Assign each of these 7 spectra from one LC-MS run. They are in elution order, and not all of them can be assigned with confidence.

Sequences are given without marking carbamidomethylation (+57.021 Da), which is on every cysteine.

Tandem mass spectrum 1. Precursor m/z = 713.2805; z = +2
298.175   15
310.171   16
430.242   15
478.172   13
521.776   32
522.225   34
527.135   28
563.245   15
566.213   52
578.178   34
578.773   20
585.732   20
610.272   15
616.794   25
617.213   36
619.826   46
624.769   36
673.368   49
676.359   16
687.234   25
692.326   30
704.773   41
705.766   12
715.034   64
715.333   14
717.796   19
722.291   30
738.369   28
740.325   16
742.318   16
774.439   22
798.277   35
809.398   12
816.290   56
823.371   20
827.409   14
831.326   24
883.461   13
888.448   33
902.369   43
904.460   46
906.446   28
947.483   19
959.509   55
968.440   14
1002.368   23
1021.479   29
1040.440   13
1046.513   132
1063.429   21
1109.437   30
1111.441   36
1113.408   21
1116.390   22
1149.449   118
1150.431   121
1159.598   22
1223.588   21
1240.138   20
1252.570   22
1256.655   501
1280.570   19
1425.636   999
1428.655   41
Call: FESCYEQGDYK (prob. 0.45)
Annotated peaks: 310.171 [y2 +YK] | 610.272 [y5 +QGD] | 902.369 [y7 +YE] | 1149.449 [y9 +SC] | 687.234 [b5] | 816.290 [b6 +E] | 1116.390 [b9 +QGD] | 722.291 [y6-NH3] | 566.213 [y9-H2O(2+)] | 798.277 [b6-H2O] | 704.773 [p-NH3(2+)]

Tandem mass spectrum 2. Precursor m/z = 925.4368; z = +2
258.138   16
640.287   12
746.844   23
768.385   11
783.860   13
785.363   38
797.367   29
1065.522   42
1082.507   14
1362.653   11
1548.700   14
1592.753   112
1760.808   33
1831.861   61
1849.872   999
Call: APAAEAEKPAEPAEETPAA (prob. 0.90)
Residues the ladder does not order: A1-E7, P9-E11, P12-E14, E15-T16, P17-A18
Annotated peaks: 785.363 [y8] | 1082.507 [y11 +PAE] | 640.287 [b7] | 768.385 [b8 +K] | 1065.522 [b11 +PAE] | 1362.653 [b14 +PAE] | 1592.753 [b16 +ET] | 1760.808 [b18 +PA] | 797.367 [y16-NH3(2+)] | 1849.872 [p]

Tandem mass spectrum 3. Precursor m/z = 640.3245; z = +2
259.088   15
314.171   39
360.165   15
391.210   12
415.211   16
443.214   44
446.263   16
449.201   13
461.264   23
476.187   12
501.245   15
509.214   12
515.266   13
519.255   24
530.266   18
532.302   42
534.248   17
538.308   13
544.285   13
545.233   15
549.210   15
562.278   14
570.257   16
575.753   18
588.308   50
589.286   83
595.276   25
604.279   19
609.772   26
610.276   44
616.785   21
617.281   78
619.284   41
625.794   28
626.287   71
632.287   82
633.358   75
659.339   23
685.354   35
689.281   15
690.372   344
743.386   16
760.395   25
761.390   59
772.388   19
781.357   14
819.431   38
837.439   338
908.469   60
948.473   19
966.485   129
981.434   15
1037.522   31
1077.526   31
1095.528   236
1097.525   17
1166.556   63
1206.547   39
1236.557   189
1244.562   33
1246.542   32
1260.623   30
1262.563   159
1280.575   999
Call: LAEEFGTASNIK (prob. 0.99)
Residues the ladder does not order: S9-K12
Annotated peaks: 461.264 [y4] | 532.302 [y5 +A] | 633.358 [y6 +T] | 690.372 [y7 +G] | 837.439 [y8 +F] | 966.485 [y9 +E] | 1095.528 [y10 +E] | 1166.556 [y11 +A] | 314.171 [b3 +LAE] | 443.214 [b4 +E] | 819.431 [y8-H2O] | 948.473 [y9-H2O] | 1077.526 [y10-H2O]

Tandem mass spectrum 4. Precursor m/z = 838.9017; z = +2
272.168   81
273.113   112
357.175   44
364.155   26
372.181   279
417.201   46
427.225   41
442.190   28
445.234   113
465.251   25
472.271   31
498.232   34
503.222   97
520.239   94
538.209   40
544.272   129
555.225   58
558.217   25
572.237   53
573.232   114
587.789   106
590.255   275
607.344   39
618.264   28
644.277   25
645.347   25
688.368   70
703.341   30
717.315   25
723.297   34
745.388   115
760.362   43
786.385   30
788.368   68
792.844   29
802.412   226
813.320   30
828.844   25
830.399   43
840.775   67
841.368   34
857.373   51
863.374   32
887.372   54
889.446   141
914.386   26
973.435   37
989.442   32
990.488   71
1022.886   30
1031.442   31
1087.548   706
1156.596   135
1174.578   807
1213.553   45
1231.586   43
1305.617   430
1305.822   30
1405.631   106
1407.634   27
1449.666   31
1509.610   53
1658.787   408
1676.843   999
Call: no reliable match

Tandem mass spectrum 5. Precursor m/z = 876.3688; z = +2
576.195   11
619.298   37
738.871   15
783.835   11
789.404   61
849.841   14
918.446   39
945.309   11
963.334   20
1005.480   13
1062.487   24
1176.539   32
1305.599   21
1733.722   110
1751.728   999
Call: EGMEENGSEGLDDTIR (prob. 0.90)
Residues the ladder does not order: E1-E4, G10-L11, D12-R16
Annotated peaks: 619.298 [y5] | 789.404 [y7 +GL] | 918.446 [y8 +E] | 1005.480 [y9 +S] | 1062.487 [y10 +G] | 1176.539 [y11 +N] | 1305.599 [y12 +E] | 576.195 [b5] | 963.334 [b9] | 945.309 [b9-H2O] | 1751.728 [p]

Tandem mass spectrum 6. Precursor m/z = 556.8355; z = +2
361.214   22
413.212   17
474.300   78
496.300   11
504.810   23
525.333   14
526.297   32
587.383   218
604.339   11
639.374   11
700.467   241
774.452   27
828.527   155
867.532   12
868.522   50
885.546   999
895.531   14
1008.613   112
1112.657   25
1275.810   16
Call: NIGQIILSVR (prob. 0.99)
Residues the ladder does not order: N1-I2, S8-R10
Annotated peaks: 361.214 [y3 +SVR] | 474.300 [y4 +L] | 587.383 [y5 +I] | 700.467 [y6 +I] | 828.527 [y7 +Q] | 885.546 [y8 +G] | 413.212 [b4] | 526.297 [b5 +I] | 639.374 [b6 +I] | 867.532 [y8-H2O] | 868.522 [y8-NH3]

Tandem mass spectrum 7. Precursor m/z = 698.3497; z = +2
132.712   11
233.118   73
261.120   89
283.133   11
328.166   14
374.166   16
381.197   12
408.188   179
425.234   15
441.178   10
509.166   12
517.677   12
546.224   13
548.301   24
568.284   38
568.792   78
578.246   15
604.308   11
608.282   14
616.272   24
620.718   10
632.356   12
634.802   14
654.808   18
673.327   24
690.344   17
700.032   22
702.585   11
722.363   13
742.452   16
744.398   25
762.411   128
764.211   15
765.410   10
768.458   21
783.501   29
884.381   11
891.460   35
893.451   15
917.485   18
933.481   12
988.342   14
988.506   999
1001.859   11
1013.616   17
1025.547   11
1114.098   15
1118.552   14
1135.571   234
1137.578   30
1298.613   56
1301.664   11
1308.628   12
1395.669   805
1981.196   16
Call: PYFPETLELMR (prob. 0.85)
Residues the ladder does not order: P1-Y2, T6-R11
Annotated peaks: 762.411 [y6] | 891.460 [y7 +E] | 988.506 [y8 +P] | 1135.571 [y9 +F] | 568.284 [y9(2+)] | 261.120 [b2 +PY] | 408.188 [b3 +F] | 744.398 [y6-H2O] | 1118.552 [y9-NH3] | 616.272 [b5-H2O] | 374.166 [int FPE]

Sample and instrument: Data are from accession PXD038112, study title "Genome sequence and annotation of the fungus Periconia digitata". Species sampled: Periconia digitata. Proteomic data were generated to support genome annotation of the fungus Periconia digitata, grown in several liquid media. Mycelium proteins were extracted sequentially with different buffers and analysed by LC-MS/MS. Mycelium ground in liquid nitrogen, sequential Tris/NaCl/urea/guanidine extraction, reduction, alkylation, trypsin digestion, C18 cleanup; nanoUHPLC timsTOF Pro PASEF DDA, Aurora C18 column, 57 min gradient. Recorded for this sample: strain: Y3 (CNCM I-4278); material: mycelium. Enzyme used for proteolysis: trypsin. Tandem mass spectra were obtained on timsTOF Pro.